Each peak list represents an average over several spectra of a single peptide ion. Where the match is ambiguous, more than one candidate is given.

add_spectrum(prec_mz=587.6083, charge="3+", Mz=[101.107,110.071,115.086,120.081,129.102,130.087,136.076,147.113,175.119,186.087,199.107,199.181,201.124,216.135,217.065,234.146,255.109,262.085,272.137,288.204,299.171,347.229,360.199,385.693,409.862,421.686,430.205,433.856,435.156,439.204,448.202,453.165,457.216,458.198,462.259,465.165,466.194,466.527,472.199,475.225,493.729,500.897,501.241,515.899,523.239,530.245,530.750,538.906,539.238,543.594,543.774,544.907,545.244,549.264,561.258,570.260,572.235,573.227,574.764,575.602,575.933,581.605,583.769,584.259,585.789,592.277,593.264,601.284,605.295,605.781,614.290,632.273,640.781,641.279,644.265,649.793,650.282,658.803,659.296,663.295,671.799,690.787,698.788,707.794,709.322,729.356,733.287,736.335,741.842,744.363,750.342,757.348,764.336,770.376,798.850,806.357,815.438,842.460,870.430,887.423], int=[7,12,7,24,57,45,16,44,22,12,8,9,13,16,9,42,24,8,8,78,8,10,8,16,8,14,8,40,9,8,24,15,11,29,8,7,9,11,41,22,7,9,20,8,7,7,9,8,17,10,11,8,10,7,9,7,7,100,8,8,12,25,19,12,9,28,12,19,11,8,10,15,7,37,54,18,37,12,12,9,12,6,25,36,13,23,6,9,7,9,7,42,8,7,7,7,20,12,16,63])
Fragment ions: y1 +K = 147.113, y2 +S = 234.146, y3 +L = 347.229, y4 +D = 462.259, y14+++ = 549.264, b2 +DR = 272.137, b4 +GE = 458.198, b5 +D = 573.227, b6 +A = 644.265, b7 +L = 757.348, b8 +I = 870.430, b11++ +IYD(+37.96) = 650.282, b12++ +D = 707.794, b13++ +L = 764.336, y1-H2O = 129.102, y1-NH3 = 130.087, y2-H2O = 216.135, y8-H2O++ = 493.729, y10-H2O++ = 585.789, y13-H2O++ = 736.335, b2-NH3 = 255.109, b11-H2O++ = 641.279, b12-H2O++ = 698.788, b14-H2O++ = 798.850, a4 = 430.205, a7 = 729.356, p-H2O+++ = 581.605, Imm-K = 101.107, Imm-Y = 136.076
Interpretation: DRGEDALIIYDDLSK with a potassium ion in place of a proton (+37.956 Da) (unlocalised) [99%]
Protein match: ATP synthase subunit alpha (atpA, P0ABB0)
Position in protein: 251-265
Species: Escherichia coli

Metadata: Source organism: Escherichia coli. The spectra were recorded with HCD fragmentation.